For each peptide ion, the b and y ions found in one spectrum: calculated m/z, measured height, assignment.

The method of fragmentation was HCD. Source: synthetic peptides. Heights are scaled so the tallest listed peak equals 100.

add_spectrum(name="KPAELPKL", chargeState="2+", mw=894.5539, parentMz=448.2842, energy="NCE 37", moz=np.array([132.102, 226.155, 260.197, 297.192, 318.689, 357.250, 384.237, 426.235, 470.334, 539.319, 599.376, 636.372, 670.413, 764.466, 767.466]), RelativeIntensity=np.array([8.8, 100.0, 20.9, 4.4, 1.1, 73.6, 8.8, 12.1, 8.8, 47.2, 3.3, 7.7, 8.8, 1.1, 16.5]), annotation=["y1", "b2", "y2", "b3", "b6²⁺", "y3", "y7²⁺", "b4", "y4", "b5", "y5", "b6", "y6", "b7", "y7"])

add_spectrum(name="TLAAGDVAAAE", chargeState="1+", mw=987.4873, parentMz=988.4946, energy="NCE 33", moz=np.array([148.060, 215.139, 219.098, 286.176, 290.135, 357.213, 361.172, 460.240, 529.262, 628.330, 699.367, 770.404]), RelativeIntensity=np.array([8.2, 60.8, 22.7, 99.0, 8.2, 48.5, 10.3, 6.2, 100.0, 58.7, 41.2, 20.6]), annotation=["y1", "b2", "y2", "b3", "y3", "b4", "y4", "y5", "b6", "b7", "b8", "b9"])

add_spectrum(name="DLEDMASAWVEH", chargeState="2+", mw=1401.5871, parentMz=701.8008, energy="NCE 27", moz=np.array([156.077, 229.118, 358.161, 384.188, 473.188, 570.267, 641.304, 728.336, 799.373, 930.414, 1045.441, 1174.483]), RelativeIntensity=np.array([100.0, 68.0, 23.0, 28.0, 36.0, 27.0, 34.0, 64.0, 87.0, 31.0, 62.0, 41.0]), annotation=["y1", "b2", "b3", "y3", "b4", "y4", "y5", "y6", "y7", "y8", "y9", "y10"])

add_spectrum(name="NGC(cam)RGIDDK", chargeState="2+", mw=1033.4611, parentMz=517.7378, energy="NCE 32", moz=np.array([147.113, 172.072, 262.140, 332.102, 377.167, 432.206, 444.685, 460.716, 488.203, 545.225, 547.272, 658.309, 703.373, 773.336, 863.404, 888.363, 920.425]), RelativeIntensity=np.array([40.0, 3.0, 86.0, 1.0, 12.0, 2.0, 1.0, 18.0, 4.0, 2.0, 4.0, 10.0, 3.0, 100.0, 2.0, 38.0, 5.0]), annotation=["y1", "b2", "y2", "b3", "y3", "y7²⁺", "b8²⁺", "y8²⁺", "b4", "b5", "y5", "b6", "y6", "b7", "y7", "b8", "y8"])

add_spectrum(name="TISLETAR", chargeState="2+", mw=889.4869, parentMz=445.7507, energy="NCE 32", moz=np.array([175.119, 215.139, 246.156, 302.171, 347.204, 476.246, 589.330, 676.362, 789.446]), RelativeIntensity=np.array([9.0, 9.0, 1.0, 2.0, 7.0, 10.0, 8.0, 100.0, 1.0]), annotation=["y1", "b2", "y2", "b3", "y3", "y4", "y5", "y6", "y7"])

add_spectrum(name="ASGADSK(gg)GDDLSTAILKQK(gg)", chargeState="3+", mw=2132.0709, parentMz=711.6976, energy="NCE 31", moz=np.array([131.081, 159.076, 216.098, 261.156, 287.135, 372.242, 389.214, 402.162, 407.761, 458.285, 489.194, 501.801, 509.707, 517.309, 566.249, 609.765, 630.393, 660.289, 695.808, 731.332, 743.477, 788.353, 814.515, 822.949, 866.465, 903.380, 915.562, 923.979, 936.969, 959.497, 988.008, 1002.594, 1018.407, 1031.524, 1131.491, 1218.523, 1390.608, 1402.754, 1503.692]), RelativeIntensity=np.array([13.0, 17.0, 10.0, 19.0, 12.0, 5.0, 26.0, 12.0, 2.0, 5.0, 4.0, 3.0, 11.0, 69.0, 13.0, 6.0, 100.0, 7.0, 5.0, 10.0, 72.0, 3.0, 47.0, 3.0, 6.0, 5.0, 27.0, 4.0, 3.0, 4.0, 7.0, 26.0, 24.0, 2.0, 14.0, 5.0, 7.0, 3.0, 3.0]), annotation=["y1²⁺", "b2", "b3", "y1", "b4", "y5²⁺", "y2", "b5", "y6²⁺", "y7²⁺", "b6", "y8²⁺", "b10²⁺", "y3", "b11²⁺", "b12²⁺", "y4", "b13²⁺", "b14²⁺", "b7", "y5", "b8", "y6", "y13²⁺", "y14²⁺", "b9", "y7", "y15²⁺", "b18²⁺", "y16²⁺", "y17²⁺", "y8", "b10", "y18²⁺", "b11", "b12", "b14", "y12", "b15"])

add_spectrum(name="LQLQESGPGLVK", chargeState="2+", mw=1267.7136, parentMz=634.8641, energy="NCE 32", moz=np.array([147.113, 242.150, 246.181, 355.234, 359.265, 483.293, 513.340, 570.361, 612.335, 657.393, 786.436, 910.463, 914.494, 1027.578, 1155.637]), RelativeIntensity=np.array([8.0, 100.0, 9.0, 10.0, 2.0, 3.0, 16.0, 20.0, 2.0, 37.0, 40.0, 1.0, 34.0, 86.0, 1.0]), annotation=["y1", "b2", "y2", "b3", "y3", "b4", "y5", "y6", "b5", "y7", "y8", "b9", "y9", "y10", "y11"])

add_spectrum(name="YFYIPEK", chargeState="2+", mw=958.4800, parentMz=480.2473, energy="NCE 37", moz=np.array([147.113, 276.155, 311.139, 373.208, 474.202, 486.292, 649.356, 796.424]), RelativeIntensity=np.array([15.0, 12.0, 15.0, 100.0, 1.0, 7.0, 4.0, 2.0]), annotation=["y1", "y2", "b2", "y3", "b3", "y4", "y5", "y6"])